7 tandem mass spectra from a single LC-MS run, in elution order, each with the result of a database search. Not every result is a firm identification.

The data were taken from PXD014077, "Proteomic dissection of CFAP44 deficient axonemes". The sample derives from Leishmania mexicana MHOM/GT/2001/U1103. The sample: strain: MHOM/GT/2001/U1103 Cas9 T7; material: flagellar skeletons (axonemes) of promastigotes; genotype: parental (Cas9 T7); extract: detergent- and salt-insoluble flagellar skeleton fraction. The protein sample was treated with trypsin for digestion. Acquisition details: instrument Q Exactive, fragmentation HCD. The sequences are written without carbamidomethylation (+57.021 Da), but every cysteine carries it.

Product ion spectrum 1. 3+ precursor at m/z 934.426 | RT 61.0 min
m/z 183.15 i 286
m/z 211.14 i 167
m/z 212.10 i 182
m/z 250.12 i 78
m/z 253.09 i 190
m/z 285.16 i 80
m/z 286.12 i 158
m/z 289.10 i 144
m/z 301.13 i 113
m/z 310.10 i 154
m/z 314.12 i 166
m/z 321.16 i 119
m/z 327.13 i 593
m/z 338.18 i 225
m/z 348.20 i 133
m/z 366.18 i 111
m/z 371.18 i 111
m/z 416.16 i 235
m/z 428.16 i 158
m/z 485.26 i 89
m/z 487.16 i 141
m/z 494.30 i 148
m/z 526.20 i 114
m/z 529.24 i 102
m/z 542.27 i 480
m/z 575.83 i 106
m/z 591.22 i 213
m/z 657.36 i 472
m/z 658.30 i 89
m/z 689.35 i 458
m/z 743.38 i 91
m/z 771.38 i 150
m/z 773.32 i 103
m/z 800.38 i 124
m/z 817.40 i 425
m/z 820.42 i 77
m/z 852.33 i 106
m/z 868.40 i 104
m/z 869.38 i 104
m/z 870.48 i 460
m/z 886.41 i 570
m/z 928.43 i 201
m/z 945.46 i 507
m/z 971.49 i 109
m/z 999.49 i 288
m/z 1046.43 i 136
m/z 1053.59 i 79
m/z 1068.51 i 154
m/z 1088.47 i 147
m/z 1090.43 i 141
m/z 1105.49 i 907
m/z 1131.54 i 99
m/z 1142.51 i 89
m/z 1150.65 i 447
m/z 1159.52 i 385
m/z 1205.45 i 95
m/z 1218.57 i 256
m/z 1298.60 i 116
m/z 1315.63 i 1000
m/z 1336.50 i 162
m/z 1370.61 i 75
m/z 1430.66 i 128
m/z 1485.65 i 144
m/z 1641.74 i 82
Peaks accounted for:
183.15  int(PL-CO)
211.14  int(PL)
212.10  int(PN)
253.09  int(HD)
285.16  b3
289.10  int(CQ)
321.16  y2-NH3
327.13  int(PND)
338.18  y2
366.18  int(HDI)
371.18  int(ICP)
416.16  int(YHD)
485.26  y3
487.16  int(CPND)
529.24  int(YHDI)
542.27  y4
743.38  a7
771.38  b7
800.38  y6-NH3
817.40  y6
868.40  b8-H2O
869.38  b8-NH3
886.41  b8
945.46  y7
971.49  a9
999.49  b9
1088.47  y8-NH3
1105.49  y8
1159.52  b10
1218.57  y9
1298.60  y10-NH3
1315.63  y10
1370.61  b12
1430.66  y11
1485.65  b13
1641.74  y13
Sequences that fit: {"IGNSVYHDICPNDPLCQQFGFYR as its M+1 isotope": "99%"}
Modified residues: only the fixed ones | Molecular formula: C124H178N34O37S2 | Intensity explained: 65% | Backbone bonds with an ion: 14 of 22 | Residues the ladder does not order: I1-N3, S4-H7, P11-N12, Q18-F19, Y22-R23

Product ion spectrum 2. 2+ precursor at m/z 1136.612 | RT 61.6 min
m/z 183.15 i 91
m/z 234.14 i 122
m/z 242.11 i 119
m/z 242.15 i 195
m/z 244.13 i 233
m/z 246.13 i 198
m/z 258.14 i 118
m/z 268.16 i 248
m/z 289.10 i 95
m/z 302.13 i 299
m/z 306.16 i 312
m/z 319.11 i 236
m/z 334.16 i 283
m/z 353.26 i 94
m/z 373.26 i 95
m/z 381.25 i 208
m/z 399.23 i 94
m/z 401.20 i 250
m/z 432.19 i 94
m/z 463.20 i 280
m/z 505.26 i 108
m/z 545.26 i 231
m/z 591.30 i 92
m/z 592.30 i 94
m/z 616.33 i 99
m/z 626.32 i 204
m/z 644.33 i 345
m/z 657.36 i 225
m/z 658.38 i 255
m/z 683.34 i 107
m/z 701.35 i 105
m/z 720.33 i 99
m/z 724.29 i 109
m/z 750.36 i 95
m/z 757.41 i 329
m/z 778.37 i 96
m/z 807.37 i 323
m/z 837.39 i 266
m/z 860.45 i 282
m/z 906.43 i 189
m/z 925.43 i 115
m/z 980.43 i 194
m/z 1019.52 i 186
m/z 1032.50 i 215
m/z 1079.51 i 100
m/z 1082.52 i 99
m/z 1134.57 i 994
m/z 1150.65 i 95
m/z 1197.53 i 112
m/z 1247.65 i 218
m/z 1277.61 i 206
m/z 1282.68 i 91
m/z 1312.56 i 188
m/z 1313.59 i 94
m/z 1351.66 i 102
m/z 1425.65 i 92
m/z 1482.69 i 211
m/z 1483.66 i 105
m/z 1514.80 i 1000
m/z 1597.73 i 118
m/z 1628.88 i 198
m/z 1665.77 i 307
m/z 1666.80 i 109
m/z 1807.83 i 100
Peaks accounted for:
234.14  y2
244.13  b2
268.16  int(LPG)
302.13  int(TEA)
381.25  int(AVLP)
401.20  int(TEAV)
505.26  y5
545.26  b5
616.33  a6
626.32  b6-H2O
644.33  b6
750.36  y8
757.41  b7
837.39  y9
1134.57  y12
1247.65  y13
1514.80  y16
Sequences that fit: {"DKTEAVLPGLLPLSSSSAAAESK as its M+1 isotope": "90%"}
Modified residues: none | Molecular formula: C98H167N25O36 | Intensity explained: 42% | Backbone bonds with an ion: 10 of 22 | Species: Leishmania mexicana | Residues the ladder does not order: D1-K2, T3-A5, P8-L10, P12-S14, S16-A18, A19-E21, S22-K23

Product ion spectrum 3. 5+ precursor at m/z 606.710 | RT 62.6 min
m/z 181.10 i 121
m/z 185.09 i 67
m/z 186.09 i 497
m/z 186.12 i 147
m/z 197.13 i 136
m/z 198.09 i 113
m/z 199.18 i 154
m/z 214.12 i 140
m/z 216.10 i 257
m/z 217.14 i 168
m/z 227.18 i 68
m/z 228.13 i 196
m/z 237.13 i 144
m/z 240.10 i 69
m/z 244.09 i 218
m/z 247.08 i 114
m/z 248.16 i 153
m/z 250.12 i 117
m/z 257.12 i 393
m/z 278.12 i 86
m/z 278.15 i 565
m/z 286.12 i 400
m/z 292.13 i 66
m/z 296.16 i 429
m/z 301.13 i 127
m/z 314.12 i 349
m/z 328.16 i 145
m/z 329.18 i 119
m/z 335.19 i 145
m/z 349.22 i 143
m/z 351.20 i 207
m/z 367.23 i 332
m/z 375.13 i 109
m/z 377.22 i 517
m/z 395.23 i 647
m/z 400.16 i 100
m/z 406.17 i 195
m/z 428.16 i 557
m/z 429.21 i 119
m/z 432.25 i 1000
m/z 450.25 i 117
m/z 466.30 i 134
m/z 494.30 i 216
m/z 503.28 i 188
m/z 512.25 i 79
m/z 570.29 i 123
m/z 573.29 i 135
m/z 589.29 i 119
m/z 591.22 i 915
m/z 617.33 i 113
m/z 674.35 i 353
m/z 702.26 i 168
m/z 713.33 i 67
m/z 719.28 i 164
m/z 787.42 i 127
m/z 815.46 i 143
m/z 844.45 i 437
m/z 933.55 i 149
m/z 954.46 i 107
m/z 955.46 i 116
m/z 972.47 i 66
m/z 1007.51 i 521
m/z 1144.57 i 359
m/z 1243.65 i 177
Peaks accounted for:
186.09  b2
214.12  int(AAA)
228.13  int(GIG)
240.10  b3-NH3
248.16  y2
257.12  b3
328.16  b4
329.18  int(SQL)
335.19  y3
375.13  int(MDQ)
429.21  b5
432.25  y4
450.25  int(NVVH)
503.28  y5
512.25  b6-H2O
617.33  y6
674.35  y7
787.42  y8
844.45  y9
954.46  b10-H2O
955.46  b10-NH3
972.47  b10
1007.51  y10
1144.57  y11
1243.65  y12
Sequences that fit: {"NAAATTNSQLLMDQLNVVHYGIGNAPSTK as its M+1 isotope": "95%"}
Modified residues: none | Molecular formula: C129H210N38O44S | Intensity explained: 40% | Backbone bonds with an ion: 16 of 28 | Species: Leishmania mexicana | Residues the ladder does not order: N1-A2, T6-L10, L11-V17, T28-K29

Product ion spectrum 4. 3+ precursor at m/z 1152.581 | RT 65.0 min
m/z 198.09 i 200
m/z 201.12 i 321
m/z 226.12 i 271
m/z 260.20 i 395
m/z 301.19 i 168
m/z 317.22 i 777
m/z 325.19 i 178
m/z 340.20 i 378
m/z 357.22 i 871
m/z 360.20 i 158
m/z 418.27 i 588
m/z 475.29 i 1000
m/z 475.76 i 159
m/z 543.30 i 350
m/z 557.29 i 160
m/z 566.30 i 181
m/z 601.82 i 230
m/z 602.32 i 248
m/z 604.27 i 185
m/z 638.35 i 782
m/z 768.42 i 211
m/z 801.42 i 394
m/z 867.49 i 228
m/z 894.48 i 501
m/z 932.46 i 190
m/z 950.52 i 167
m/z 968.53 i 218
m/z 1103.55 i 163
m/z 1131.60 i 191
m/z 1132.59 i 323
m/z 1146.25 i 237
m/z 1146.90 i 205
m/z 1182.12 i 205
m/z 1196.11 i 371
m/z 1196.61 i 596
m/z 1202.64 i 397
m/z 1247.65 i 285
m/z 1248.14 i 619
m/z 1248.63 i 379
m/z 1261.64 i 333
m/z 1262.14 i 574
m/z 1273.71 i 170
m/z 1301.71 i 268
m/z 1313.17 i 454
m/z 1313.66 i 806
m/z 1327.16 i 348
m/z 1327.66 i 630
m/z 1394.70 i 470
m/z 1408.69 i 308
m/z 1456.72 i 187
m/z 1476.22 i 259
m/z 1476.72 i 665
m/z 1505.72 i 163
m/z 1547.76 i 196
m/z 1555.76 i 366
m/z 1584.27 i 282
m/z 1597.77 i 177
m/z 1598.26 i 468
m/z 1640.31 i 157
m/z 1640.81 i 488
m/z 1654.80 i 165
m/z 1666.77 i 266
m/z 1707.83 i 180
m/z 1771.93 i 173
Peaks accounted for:
201.12  b2
226.12  int(PGA)
260.20  y2
317.22  y3
325.19  int(PGAV)
340.20  b3-NH3
357.22  b3
418.27  y4
475.29  y5
475.76  b9-H2O²⁺
543.30  b4
557.29  b10-H2O²⁺
566.30  b10²⁺
601.82  b11²⁺
602.32  b11²⁺ 13C
638.35  y6
768.42  b7
801.42  y7
867.49  b8
894.48  b17²⁺
932.46  y8
950.52  b9-H2O
968.53  b9
1131.60  b10
1196.11  b23²⁺
1196.61  b23²⁺ 13C
1202.64  b11
1261.64  b24²⁺
1262.14  b24²⁺ 13C
1273.71  a12
1301.71  b12
1327.16  b25²⁺
1327.66  b25²⁺ 13C
1408.69  b26²⁺
1597.77  b30²⁺
1598.26  b30²⁺ 13C
1666.77  y15
Sequences that fit: {"SLRWPGAVTYAVTTAGRPGASYQMMYYGTGLK as its M+2 isotope": "99%"}
Modified residues: none | Molecular formula: C156H237N41O44S2 | Intensity explained: 63% | Backbone bonds with an ion: 18 of 31 | Species: Leishmania mexicana | Residues the ladder does not order: S1-L2, P5-A7, T13-R17, P18-Q23, L31-K32

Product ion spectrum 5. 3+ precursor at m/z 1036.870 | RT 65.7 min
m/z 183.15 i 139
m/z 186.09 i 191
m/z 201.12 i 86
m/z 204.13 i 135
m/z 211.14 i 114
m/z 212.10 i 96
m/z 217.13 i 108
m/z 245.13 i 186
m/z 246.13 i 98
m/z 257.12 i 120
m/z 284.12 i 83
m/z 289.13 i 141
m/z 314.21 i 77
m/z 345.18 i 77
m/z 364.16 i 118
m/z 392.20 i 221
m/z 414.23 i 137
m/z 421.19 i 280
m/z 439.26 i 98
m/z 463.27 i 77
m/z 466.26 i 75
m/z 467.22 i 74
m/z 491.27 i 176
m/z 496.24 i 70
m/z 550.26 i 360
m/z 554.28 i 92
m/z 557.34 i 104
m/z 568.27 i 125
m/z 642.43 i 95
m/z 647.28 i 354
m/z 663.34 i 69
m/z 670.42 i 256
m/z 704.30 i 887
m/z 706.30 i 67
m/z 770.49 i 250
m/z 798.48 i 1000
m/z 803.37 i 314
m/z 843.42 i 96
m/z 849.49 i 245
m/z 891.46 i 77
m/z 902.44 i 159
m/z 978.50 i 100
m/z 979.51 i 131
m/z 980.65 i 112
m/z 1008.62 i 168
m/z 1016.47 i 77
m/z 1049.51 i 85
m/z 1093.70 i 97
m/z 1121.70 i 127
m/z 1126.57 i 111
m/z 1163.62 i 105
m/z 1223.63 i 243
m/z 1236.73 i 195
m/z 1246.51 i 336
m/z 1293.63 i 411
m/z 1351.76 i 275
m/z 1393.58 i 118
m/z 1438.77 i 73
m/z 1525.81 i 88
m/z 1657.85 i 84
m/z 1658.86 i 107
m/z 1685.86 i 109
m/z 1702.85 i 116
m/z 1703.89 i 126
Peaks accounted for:
183.15  int(PL-CO)
204.13  y2
211.14  int(PL)
217.13  int(PF-CO)
245.13  int(PF)
284.12  int(GPE)
289.13  int(CK)
364.16  y3
392.20  int(PFF)
421.19  y4
439.26  int(PLLD)
491.27  int(PFFV)
554.28  int(PLLDD)
557.34  b5
642.43  a6
647.28  y6
670.42  b6
704.30  y7
770.49  a7
798.48  b7
803.37  y8
843.42  b15²⁺
902.44  y9
1008.62  b9
1049.51  y10
1093.70  a10
1121.70  b10
1236.73  b11
1293.63  y12
1351.76  b12
1438.77  b13
1525.81  b14
1657.85  a15
1658.86  a15 13C
1685.86  b15
Sequences that fit: {"RLVSTLQPLLDDSSCKPFFVVGPEGCGK as its M+2 isotope": "99%"}
Modified residues: only the fixed ones | Molecular formula: C137H220N36O42S2 | Intensity explained: 66% | Backbone bonds with an ion: 19 of 27 | Species: Leishmania mexicana | Residues the ladder does not order: R1-T5, P8-L9, P17-F18, P23-E24, G27-K28

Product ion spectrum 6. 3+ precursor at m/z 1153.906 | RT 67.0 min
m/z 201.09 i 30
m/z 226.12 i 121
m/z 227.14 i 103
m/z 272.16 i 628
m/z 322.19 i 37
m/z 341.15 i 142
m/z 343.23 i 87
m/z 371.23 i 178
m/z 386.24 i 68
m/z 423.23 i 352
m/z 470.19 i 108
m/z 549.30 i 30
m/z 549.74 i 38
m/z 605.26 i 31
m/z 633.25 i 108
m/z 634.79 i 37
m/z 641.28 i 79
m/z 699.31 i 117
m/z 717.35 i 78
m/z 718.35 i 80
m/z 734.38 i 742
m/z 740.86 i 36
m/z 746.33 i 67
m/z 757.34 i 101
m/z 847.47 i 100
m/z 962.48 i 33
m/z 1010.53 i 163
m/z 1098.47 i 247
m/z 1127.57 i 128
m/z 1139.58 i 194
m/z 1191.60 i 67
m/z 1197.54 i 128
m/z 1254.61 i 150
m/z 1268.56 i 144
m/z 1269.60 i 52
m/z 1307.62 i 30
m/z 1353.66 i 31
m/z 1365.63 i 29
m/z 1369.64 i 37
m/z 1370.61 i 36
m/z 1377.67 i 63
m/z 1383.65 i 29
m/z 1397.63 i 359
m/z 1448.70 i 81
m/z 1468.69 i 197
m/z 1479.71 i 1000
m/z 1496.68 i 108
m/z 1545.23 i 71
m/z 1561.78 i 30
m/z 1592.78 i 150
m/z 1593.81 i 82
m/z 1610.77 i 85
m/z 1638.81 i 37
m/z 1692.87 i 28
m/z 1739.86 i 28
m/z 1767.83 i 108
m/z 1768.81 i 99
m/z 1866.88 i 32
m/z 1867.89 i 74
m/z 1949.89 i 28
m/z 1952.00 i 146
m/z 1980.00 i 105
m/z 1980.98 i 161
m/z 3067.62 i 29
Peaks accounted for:
201.09  int(AE)
226.12  int(PQ)
272.16  b3
322.19  y2
341.15  int(PQD)
343.23  a4
371.23  b4
423.23  y3
470.19  int(PQDE)
633.25  int(PQDEY)
641.28  int(PEDVAE)
717.35  y6-NH3
734.38  y6
746.33  int(PQDEYI)
847.47  y7
1010.53  y8
1127.57  b11
1139.58  y9
1254.61  y10
1353.66  b13
1365.63  y11-NH3
1468.69  b14
1479.71  y12
1592.78  y13
1767.83  b17
1952.00  a19
1980.00  b19
Sequences that fit: {"SALVPSASREEPEDVAEVLPQDEYIPVDTFR as its M+1 isotope": "30%"}

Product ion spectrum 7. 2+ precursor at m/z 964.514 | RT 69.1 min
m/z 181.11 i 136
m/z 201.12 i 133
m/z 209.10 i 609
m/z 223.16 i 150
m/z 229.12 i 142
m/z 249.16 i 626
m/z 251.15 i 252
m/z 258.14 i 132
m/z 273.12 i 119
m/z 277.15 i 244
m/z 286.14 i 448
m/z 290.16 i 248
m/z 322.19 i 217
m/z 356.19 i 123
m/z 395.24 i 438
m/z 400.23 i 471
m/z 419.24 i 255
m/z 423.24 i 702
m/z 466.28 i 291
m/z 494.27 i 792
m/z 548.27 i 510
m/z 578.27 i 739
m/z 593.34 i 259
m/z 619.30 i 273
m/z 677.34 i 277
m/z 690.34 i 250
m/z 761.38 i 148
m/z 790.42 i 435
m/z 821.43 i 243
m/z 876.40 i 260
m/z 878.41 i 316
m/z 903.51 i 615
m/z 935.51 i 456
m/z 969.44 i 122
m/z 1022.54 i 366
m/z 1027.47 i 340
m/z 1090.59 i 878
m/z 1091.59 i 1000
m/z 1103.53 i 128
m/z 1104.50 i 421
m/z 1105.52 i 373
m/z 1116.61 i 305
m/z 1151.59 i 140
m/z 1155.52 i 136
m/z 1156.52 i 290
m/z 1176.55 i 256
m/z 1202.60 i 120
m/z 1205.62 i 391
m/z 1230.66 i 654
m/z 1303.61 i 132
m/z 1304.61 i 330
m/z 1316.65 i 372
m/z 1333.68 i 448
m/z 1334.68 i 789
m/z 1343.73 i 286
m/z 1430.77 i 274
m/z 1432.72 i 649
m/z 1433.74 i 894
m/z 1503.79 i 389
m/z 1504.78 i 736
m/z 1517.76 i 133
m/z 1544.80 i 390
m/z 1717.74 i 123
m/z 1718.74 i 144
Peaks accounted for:
286.14  int(DGL)
322.19  int(LHA)
395.24  a4
419.24  y3
423.24  b4
466.28  a5
494.27  b5
593.34  b6
1090.59  y10
1091.59  y10 13C
1205.62  y11
1316.65  y12-NH3
1333.68  y12
1334.68  y12 13C
1432.72  y13
1503.79  y14
1504.78  y14 13C
Sequences that fit: {"ATLHAVQDGLTSAIEMLR as its M+2 isotope": "90%"}
Modified residues: none | Molecular formula: C82H140N24O27S | Intensity explained: 39% | Backbone bonds with an ion: 6 of 17 | Species: Leishmania mexicana | Residues the ladder does not order: A1-H4, G9-E15, M16-R18